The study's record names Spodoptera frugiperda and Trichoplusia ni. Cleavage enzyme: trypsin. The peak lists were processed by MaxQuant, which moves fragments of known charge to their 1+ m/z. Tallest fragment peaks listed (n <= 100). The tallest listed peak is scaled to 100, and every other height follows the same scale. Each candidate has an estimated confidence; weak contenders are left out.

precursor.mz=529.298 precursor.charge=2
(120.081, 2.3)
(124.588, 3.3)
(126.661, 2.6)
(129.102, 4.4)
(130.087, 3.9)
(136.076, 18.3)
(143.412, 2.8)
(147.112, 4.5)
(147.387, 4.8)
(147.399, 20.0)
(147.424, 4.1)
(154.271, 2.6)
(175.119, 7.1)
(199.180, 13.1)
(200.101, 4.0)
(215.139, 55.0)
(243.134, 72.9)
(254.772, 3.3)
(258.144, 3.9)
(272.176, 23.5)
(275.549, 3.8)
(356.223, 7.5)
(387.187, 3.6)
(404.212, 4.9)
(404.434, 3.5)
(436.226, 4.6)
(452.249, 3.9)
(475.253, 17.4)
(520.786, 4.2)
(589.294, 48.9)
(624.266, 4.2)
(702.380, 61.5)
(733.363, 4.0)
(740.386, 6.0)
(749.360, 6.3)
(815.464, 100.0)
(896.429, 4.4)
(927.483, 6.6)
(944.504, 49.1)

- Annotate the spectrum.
  147.112,y1 +K
404.212,y3 +QE
475.253,y4 +A
589.294,y5 +N
702.380,y6 +I
815.464,y7 +I
944.504,y8 +E
243.134,b2 +IE
356.223,b3 +I
129.102,y1-H2O
130.087,y1-NH3
258.144,y2-H2O
387.187,y3-NH3
927.483,y8-NH3
215.139,a2
520.786,p-NH3^2
200.101,internal AQ

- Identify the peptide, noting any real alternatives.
  IEIINAQEK, 99%

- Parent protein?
  Protein ELYS isoform X1 (LOC113497343, A0A7E5VWF4, Trichoplusia ni), residues 1982 to 1990.

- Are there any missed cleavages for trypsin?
  Missed cleavages: none.